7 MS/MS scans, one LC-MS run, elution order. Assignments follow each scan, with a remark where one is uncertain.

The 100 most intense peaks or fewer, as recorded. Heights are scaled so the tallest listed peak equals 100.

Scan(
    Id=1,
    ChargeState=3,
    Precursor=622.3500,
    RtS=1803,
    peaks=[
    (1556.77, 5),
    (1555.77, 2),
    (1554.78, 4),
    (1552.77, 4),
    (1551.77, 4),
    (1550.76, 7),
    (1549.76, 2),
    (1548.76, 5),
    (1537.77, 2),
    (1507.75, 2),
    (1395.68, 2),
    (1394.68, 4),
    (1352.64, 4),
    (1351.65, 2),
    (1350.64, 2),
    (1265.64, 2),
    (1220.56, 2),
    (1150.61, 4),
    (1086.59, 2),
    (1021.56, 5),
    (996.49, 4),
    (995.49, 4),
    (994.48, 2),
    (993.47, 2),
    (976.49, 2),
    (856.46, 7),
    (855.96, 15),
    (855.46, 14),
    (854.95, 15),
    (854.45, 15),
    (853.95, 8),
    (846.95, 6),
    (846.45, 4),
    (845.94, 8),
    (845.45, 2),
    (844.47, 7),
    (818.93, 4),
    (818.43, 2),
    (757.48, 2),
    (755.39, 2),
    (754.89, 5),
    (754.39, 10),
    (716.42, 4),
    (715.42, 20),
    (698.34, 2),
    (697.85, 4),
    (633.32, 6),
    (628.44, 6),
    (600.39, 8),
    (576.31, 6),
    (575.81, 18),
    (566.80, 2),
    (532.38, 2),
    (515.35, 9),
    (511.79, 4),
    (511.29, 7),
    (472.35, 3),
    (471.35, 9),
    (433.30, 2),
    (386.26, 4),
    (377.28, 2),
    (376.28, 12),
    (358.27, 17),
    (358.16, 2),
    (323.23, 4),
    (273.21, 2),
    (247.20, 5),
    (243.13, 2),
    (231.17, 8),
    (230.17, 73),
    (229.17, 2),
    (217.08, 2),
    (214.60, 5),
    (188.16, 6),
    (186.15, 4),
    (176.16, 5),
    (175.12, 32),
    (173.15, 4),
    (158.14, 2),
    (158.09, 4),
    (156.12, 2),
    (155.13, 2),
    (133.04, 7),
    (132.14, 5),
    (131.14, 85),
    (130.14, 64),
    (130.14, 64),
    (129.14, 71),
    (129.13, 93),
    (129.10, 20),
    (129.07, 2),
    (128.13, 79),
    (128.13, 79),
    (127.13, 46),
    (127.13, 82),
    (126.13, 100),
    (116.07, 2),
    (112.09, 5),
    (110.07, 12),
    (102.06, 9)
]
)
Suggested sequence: K(tmt)LEDEC(cam)SELK(tmt)R [0.65]; else (tmt)-KLEDEC(cam)SELK(tmt)R [0.30]
Organism: Mus musculus | Neutral mass: 1864.028 Da
Assignments, taking the likeliest candidate:
175.12: y1
532.38: y2
323.23: y3^2+
1021.56: y6
511.29: y6^2+
1150.61: y7
575.81: y7^2+
1265.64: y8
633.32: y8^2+
1394.68: y9
697.85: y9^2+
1507.75: y10
754.39: y10^2+
471.35: b2
600.39: b3
715.42: b4
844.47: b5
1220.56: b8
158.09: y1-17
515.35: y2-17
628.44: y3-17
757.48: y4-17
566.80: y7-18^2+
358.16: int(LED)
102.06: imm(E)
112.09: imm(R-17)
133.04: imm(C(cam))
230.17: tag ion
126.13: reporter ion
127.13: reporter ion
127.13: reporter ion
128.13: reporter ion
128.13: reporter ion
129.13: reporter ion
129.14: reporter ion
130.14: reporter ion
130.14: reporter ion
131.14: reporter ion
132.14: reporter ion isotope
231.17: tag ion isotope
511.79: y6^2+ isotope
576.31: y7^2+ isotope
698.34: y9^2+ isotope
716.42: b4 isotope
754.89: y10^2+ isotope
755.39: y10^2+ 2nd isotope
1395.68: y9 isotope

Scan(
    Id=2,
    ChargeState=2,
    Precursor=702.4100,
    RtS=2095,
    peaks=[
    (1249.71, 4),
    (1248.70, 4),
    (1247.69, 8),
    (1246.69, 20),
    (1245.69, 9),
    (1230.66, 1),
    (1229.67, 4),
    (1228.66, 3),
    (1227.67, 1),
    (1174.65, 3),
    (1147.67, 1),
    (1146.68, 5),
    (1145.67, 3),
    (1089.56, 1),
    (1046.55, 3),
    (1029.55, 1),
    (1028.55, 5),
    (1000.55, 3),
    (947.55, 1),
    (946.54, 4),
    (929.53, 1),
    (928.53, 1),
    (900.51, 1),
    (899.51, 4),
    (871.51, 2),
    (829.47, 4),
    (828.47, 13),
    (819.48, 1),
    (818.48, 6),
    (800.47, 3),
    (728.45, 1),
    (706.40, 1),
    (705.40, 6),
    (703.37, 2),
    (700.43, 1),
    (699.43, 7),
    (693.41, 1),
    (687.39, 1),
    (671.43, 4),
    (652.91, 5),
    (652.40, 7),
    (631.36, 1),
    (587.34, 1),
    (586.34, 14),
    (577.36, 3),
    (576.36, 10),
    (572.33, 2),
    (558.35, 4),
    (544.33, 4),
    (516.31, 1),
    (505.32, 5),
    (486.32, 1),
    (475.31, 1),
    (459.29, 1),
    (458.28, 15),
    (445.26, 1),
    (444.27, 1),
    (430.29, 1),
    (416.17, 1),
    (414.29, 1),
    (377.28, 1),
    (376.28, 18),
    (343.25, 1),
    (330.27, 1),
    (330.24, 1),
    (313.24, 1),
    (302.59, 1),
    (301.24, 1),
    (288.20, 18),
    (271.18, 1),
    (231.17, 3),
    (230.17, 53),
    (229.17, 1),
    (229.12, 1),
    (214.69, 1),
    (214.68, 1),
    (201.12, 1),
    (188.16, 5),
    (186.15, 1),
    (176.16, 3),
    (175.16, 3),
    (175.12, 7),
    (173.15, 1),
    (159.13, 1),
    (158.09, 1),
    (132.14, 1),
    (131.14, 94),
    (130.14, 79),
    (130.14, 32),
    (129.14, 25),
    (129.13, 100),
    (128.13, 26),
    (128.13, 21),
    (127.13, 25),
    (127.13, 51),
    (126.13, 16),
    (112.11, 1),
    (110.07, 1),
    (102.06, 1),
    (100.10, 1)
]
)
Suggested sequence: (tmt)-IDQLEAEK(tmt) [0.99]
Calculated monoisotopic mass: 1402.8073 Da | Organism: Mus musculus | Neutral mass: 1402.805 Da
Assignments:
376.28: y1
505.32: y2
576.36: y3
705.40: y4
818.48: y5
946.54: y6
343.25: b1
458.28: b2
586.34: b3
699.43: b4
828.47: b5
899.51: b6
1028.55: b7
687.39: y4-18
800.47: y5-18
928.53: y6-18
430.29: a2
558.35: a3
671.43: a4
871.51: a6
1000.55: a7
693.41: parent-18^2+
102.06: imm(E)
230.17: tag ion
126.13: reporter ion
127.13: reporter ion
127.13: reporter ion
128.13: reporter ion
128.13: reporter ion
129.13: reporter ion
129.14: reporter ion
130.14: reporter ion
130.14: reporter ion
131.14: reporter ion
132.14: reporter ion isotope
231.17: tag ion isotope
377.28: y1 isotope
459.29: b2 isotope
577.36: y3 isotope
587.34: b3 isotope
700.43: b4 isotope
706.40: y4 isotope
819.48: y5 isotope
829.47: b5 isotope
900.51: b6 isotope
929.53: y6-18 isotope
947.55: y6 isotope
1029.55: b7 isotope

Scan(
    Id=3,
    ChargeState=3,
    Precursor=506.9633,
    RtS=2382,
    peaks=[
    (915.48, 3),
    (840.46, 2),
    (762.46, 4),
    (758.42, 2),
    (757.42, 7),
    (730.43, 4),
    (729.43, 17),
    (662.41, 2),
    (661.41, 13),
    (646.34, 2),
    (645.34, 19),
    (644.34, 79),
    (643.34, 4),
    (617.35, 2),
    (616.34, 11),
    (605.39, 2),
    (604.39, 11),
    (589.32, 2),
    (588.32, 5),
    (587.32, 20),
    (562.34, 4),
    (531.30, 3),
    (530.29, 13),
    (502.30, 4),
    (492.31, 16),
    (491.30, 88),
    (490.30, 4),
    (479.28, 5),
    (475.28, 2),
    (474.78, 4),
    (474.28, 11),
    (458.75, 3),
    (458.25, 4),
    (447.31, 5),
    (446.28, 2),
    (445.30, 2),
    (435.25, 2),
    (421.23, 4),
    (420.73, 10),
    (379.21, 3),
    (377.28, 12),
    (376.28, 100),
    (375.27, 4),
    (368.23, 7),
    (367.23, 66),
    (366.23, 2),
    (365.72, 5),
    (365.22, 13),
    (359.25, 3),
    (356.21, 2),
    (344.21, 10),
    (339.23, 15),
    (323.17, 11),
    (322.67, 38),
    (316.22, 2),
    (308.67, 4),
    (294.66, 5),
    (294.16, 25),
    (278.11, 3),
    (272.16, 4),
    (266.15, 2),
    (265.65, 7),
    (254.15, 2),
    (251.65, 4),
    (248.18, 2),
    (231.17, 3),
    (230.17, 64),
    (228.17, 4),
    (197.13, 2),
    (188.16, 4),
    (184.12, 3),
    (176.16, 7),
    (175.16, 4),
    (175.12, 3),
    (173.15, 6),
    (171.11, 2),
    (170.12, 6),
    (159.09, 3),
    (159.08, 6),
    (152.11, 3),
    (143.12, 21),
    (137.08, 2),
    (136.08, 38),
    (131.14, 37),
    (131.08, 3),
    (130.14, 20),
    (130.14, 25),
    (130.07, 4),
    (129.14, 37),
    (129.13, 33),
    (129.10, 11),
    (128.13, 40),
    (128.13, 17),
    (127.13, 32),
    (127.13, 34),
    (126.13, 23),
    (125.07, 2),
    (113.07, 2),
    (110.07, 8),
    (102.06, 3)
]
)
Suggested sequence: (tmt)-HYGGLTGLN(deam)K(tmt) [0.99]
Calculated monoisotopic mass: 1517.8608 Da | Neutral mass: 1517.868 Da
Assignments:
376.28: y1
491.30: y2
604.39: y3
661.41: y4
762.46: y5
367.23: b1
184.12: b1^2+
530.29: b2
265.65: b2^2+
587.32: b3
294.16: b3^2+
644.34: b4
322.67: b4^2+
757.42: b5
379.21: b5^2+
915.48: b7
458.25: b7^2+
359.25: y1-17
474.28: y2-17
840.46: b6-18
420.73: b6-18^2+
339.23: a1
502.30: a2
616.34: a4
729.43: a5
131.08: int(TG-28)
143.12: int(GL-28)
159.08: int(TG)
171.11: int(GL)
254.15: int(GLT-18)
272.16: int(GLT)
278.11: int(YGG)
110.07: imm(H)
136.08: imm(Y)
230.17: tag ion
126.13: reporter ion
127.13: reporter ion
127.13: reporter ion
128.13: reporter ion
128.13: reporter ion
129.13: reporter ion
129.14: reporter ion
130.14: reporter ion
130.14: reporter ion
131.14: reporter ion
137.08: imm(Y) isotope
231.17: tag ion isotope
266.15: b2^2+ isotope
294.66: b3^2+ isotope
323.17: b4^2+ isotope
368.23: b1 isotope
377.28: y1 isotope
421.23: b6-18^2+ isotope
458.75: b7^2+ isotope
475.28: y2-17 isotope
492.31: y2 isotope
531.30: b2 isotope
588.32: b3 isotope
589.32: b3 2nd isotope
605.39: y3 isotope
617.35: a4 isotope
645.34: b4 isotope
646.34: b4 2nd isotope
662.41: y4 isotope
730.43: a5 isotope
758.42: b5 isotope

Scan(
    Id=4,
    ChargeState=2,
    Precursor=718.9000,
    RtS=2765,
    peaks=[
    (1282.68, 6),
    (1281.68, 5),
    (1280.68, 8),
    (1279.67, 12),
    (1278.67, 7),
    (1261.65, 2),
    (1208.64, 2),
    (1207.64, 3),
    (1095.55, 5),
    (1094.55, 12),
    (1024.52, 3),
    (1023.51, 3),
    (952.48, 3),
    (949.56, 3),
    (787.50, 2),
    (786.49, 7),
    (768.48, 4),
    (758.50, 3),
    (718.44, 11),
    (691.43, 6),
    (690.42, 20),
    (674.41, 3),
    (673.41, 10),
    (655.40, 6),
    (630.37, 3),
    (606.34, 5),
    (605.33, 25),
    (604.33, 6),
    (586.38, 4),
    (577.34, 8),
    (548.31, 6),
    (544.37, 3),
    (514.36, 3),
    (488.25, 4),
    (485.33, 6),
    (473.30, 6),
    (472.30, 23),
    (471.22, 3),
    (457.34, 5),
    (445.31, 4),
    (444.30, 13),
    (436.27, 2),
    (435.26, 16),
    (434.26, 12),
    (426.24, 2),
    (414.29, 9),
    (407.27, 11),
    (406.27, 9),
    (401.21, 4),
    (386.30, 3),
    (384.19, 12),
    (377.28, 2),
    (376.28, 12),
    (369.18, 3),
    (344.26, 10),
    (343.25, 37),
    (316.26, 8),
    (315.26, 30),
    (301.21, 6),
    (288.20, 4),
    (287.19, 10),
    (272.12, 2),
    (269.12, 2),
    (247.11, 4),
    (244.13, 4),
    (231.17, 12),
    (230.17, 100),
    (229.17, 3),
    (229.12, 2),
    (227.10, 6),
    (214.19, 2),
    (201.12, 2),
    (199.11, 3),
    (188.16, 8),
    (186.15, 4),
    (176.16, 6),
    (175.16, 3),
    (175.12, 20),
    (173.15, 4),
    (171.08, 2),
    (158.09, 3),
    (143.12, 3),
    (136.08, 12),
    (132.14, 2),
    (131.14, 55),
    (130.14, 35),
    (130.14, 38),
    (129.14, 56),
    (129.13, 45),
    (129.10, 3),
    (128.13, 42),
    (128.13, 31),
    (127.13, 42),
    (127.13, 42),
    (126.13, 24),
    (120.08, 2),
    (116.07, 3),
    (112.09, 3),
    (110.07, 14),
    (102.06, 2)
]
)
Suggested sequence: (tmt)-IAATSLYSPER [0.99]
Calculated monoisotopic mass: 1435.7874 Da | Organism: Mus musculus | Neutral mass: 1435.785 Da
Assignments:
175.12: y1
401.21: y3
488.25: y4
952.48: y8
1023.51: y9
1094.55: y10
343.25: b1
414.29: b2
485.33: b3
586.38: b4
673.41: b5
786.49: b6
949.56: b7
158.09: y1-17
384.19: y3-17
471.22: y4-17
655.40: b5-18
768.48: b6-18
315.26: a1
386.30: a2
758.50: a6
244.13: int(AAT)
102.06: imm(E)
112.09: imm(R-17)
136.08: imm(Y)
230.17: tag ion
126.13: reporter ion
127.13: reporter ion
127.13: reporter ion
128.13: reporter ion
128.13: reporter ion
129.13: reporter ion
129.14: reporter ion
130.14: reporter ion
130.14: reporter ion
131.14: reporter ion
132.14: reporter ion isotope
231.17: tag ion isotope
316.26: a1 isotope
344.26: b1 isotope
674.41: b5 isotope
787.50: b6 isotope
1024.52: y9 isotope
1095.55: y10 isotope

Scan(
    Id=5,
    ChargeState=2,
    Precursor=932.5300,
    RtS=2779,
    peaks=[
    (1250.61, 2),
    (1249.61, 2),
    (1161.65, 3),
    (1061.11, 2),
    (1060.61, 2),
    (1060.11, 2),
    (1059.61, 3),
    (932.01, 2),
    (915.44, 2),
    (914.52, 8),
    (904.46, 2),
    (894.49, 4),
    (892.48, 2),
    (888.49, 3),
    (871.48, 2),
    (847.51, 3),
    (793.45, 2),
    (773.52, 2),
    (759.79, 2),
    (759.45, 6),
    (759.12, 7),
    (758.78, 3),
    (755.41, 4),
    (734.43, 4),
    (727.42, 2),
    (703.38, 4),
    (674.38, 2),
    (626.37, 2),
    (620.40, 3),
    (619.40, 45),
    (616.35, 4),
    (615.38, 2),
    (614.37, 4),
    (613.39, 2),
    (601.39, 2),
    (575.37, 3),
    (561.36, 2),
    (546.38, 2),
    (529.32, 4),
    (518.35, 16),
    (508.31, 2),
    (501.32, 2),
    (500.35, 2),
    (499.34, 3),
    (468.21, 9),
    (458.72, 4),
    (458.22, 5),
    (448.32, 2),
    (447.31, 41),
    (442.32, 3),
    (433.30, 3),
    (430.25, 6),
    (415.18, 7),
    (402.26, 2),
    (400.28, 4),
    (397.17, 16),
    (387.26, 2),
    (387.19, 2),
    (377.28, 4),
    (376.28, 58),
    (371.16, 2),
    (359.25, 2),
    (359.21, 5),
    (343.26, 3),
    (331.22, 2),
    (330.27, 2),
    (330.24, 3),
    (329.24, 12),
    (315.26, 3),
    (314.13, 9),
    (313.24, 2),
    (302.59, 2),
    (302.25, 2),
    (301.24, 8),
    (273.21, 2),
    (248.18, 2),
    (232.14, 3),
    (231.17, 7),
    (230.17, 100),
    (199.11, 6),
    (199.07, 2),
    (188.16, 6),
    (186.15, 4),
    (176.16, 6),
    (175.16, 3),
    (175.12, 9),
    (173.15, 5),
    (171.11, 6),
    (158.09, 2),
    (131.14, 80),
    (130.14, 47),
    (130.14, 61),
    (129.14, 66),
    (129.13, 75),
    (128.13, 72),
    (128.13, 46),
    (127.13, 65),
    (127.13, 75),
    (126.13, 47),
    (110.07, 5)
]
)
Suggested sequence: (tmt)-EAVSSPAVTSC(cam)IGK(tmt) [0.90]
Calculated monoisotopic mass: 1863.0177 Da | Organism: Mus musculus | Neutral mass: 1863.045 Da
Assignments:
376.28: y1
433.30: y2
546.38: y3
793.45: y5
894.49: y6
1161.65: y9
359.21: b1
430.25: b2
529.32: b3
616.35: b4
703.38: b5
871.48: b7
359.25: y1-17
331.22: a1
402.26: a2
501.32: a3
230.17: tag ion
126.13: reporter ion
127.13: reporter ion
127.13: reporter ion
128.13: reporter ion
128.13: reporter ion
129.13: reporter ion
129.14: reporter ion
130.14: reporter ion
130.14: reporter ion
131.14: reporter ion
231.17: tag ion isotope
377.28: y1 isotope

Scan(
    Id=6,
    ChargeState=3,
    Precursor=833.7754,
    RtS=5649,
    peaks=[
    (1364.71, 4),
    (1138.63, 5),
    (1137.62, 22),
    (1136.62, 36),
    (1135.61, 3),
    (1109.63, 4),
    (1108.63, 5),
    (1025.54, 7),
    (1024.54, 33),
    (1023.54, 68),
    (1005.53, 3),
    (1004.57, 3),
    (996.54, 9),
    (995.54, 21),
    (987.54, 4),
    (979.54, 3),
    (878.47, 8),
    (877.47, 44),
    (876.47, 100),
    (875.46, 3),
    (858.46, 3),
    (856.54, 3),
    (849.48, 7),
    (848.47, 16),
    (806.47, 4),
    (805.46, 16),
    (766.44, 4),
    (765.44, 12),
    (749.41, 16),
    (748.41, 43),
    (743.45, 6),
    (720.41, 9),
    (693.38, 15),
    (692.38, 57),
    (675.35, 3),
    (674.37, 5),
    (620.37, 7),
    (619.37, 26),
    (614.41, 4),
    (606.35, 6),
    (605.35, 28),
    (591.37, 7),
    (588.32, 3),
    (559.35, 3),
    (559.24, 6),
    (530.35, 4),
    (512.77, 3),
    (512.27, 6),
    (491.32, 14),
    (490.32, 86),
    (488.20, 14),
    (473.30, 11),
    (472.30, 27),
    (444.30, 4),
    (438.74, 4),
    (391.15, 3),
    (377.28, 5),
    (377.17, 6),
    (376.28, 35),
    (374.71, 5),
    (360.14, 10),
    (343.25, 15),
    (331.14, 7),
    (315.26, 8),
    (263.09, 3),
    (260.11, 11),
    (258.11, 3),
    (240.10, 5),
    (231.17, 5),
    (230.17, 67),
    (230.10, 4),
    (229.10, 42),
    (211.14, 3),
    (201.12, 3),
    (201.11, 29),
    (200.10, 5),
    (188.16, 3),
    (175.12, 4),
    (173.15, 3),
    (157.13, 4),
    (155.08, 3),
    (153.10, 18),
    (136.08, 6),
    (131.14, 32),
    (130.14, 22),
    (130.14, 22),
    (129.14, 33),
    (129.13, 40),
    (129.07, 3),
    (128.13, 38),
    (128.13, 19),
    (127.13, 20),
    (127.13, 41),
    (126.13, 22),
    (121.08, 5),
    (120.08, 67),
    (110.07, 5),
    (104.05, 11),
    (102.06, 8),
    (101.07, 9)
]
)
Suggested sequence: (tmt)-IEFEQFLPMMQAISN(deam)NK(tmt) [0.98]
Calculated monoisotopic mass: 2498.2955 Da | Organism: Mus musculus | Neutral mass: 2498.304 Da
Assignments:
376.28: y1
490.32: y2
605.35: y3
692.38: y4
805.46: y5
1135.61: y8
343.25: b1
472.30: b2
619.37: b3
748.41: b4
876.47: b5
1023.54: b6
1136.62: b7
1364.71: b9
588.32: y3-17
674.37: y4-18
675.35: y4-17
987.54: y7-17
858.46: b5-18
1005.53: b6-18
315.26: a1
444.30: a2
591.37: a3
720.41: a4
848.47: a5
995.54: a6
1108.63: a7
200.10: int(QA)
201.11: int(PM-28)
201.12: int(IS)
211.14: int(LP)
229.10: int(PM)
240.10: int(EQ-18)
258.11: int(EQ)
260.11: int(MQ)
263.09: int(MM)
331.14: int(MQA)
360.14: int(PMM)
391.15: int(MMQ)
488.20: int(PMMQ)
559.24: int(PMMQA)
101.07: imm(Q)
102.06: imm(E)
104.05: imm(M)
120.08: imm(F)
230.17: tag ion
126.13: reporter ion
127.13: reporter ion
127.13: reporter ion
128.13: reporter ion
128.13: reporter ion
129.13: reporter ion
129.14: reporter ion
130.14: reporter ion
130.14: reporter ion
131.14: reporter ion
121.08: imm(F) isotope
230.10: int(PM) isotope
231.17: tag ion isotope
377.28: y1 isotope
473.30: b2 isotope
491.32: y2 isotope
606.35: y3 isotope
620.37: b3 isotope
693.38: y4 isotope
749.41: b4 isotope
806.47: y5 isotope
849.48: a5 isotope
877.47: b5 isotope
878.47: b5 2nd isotope
996.54: a6 isotope
1024.54: b6 isotope
1025.54: b6 2nd isotope
1109.63: a7 isotope
1137.62: b7 isotope
1138.63: b7 2nd isotope

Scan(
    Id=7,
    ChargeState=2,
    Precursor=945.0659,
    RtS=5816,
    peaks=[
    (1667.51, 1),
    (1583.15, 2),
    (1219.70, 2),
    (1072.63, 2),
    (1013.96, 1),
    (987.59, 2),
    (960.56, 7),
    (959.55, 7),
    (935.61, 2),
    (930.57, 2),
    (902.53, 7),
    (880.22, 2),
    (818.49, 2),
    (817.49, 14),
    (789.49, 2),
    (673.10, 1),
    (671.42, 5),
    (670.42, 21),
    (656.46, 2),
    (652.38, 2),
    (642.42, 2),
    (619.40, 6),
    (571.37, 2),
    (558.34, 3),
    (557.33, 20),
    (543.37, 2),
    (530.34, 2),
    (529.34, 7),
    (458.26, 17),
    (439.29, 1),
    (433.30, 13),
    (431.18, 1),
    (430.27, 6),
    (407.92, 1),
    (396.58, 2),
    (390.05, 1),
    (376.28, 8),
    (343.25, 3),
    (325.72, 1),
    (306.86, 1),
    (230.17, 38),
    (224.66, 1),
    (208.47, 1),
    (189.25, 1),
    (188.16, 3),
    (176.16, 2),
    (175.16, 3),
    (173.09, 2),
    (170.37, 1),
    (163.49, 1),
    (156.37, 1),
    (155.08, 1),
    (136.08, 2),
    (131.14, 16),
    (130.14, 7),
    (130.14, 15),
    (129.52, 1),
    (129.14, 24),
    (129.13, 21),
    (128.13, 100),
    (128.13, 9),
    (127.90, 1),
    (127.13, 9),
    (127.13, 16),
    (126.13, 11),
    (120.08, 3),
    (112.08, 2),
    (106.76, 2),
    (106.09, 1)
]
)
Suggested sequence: (tmt)-PMVLFLGPWSVGK(tmt) [0.99]
Calculated monoisotopic mass: 1888.1050 Da | Organism: Mus musculus | Neutral mass: 1888.117 Da
Assignments:
376.28: y1
433.30: y2
619.40: y4
902.53: y6
959.55: y7
1072.63: y8
1219.70: y9
458.26: b2
557.33: b3
670.42: b4
817.49: b5
930.57: b6
987.59: b7
430.27: a2
529.34: a3
642.42: a4
789.49: a5
155.08: int(GP)
120.08: imm(F)
230.17: tag ion
126.13: reporter ion
127.13: reporter ion
127.13: reporter ion
128.13: reporter ion
128.13: reporter ion
129.13: reporter ion
129.14: reporter ion
130.14: reporter ion
130.14: reporter ion
131.14: reporter ion
530.34: a3 isotope
558.34: b3 isotope
671.42: b4 isotope
818.49: b5 isotope
960.56: y7 isotope

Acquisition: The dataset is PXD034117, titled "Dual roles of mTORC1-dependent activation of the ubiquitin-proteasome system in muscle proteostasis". In terms of species, the sample is from Mus musculus. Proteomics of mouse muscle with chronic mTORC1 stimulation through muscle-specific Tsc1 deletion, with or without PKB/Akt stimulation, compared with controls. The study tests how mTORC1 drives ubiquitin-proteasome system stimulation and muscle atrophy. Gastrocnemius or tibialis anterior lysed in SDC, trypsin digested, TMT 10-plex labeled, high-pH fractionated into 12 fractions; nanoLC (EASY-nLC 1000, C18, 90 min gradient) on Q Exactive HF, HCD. Recorded for this sample: material: skeletal muscle. Proteolysis was carried out with trypsin. Data acquired on Q Exactive HF.